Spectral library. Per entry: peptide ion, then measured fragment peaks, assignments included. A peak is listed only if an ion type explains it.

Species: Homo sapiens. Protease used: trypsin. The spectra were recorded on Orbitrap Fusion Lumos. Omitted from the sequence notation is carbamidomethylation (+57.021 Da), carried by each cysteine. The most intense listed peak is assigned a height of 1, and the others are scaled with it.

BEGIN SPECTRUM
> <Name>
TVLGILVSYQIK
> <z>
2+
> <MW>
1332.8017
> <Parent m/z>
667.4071
129.102;0.041 <y1-H2O>, 130.087;0.019 <y1-NH3>, 136.076;0.026 <immonium Y>, 143.117;0.022 <internal-LG-CO>, 147.113;0.046 <y1>, 171.113;0.038 <internal-LG>,
173.128;1.000 <a2>, 185.164;0.022 <internal-VL-CO>, 199.180;0.032 <internal-IL-CO>, 201.123;0.577 <b2>, 213.160;0.032 <internal-VL>, 227.176;0.014 <internal-IL>,
260.197;0.062 <y2>, 270.181;0.023 <internal-VLG>, 284.197;0.154 <internal-LGI>, 292.129;0.041 <internal-YQ>, 296.197;0.023 <b3-H2O>, 314.208;0.071 <b3>,
343.236;0.031 <a4>, 353.219;0.099 <b4-H2O>, 370.244;0.038 <y3-H2O>, 371.229;0.223 <b4>, 379.161;0.065 <internal-SYQ>, 383.267;0.062 <internal-VLGI>,
388.256;0.071 <y3>, 397.283;0.034 <internal-LGIL>, 456.319;0.064 <a5>, 466.303;0.092 <b5-H2O>, 478.231;0.035 <internal-VSYQ>, 484.313;0.048 <b5>,
492.245;0.037 <internal-SYQI>, 551.320;0.112 <y4>, 579.388;0.035 <b6-H2O>, 638.352;0.357 <y5>, 737.420;0.485 <y6>, 850.503;0.658 <y7>,
963.585;0.112 <y8>, 1020.608;0.572 <y9>, 1133.693;0.500 <y10>
END SPECTRUM
Estimated probability: 0.99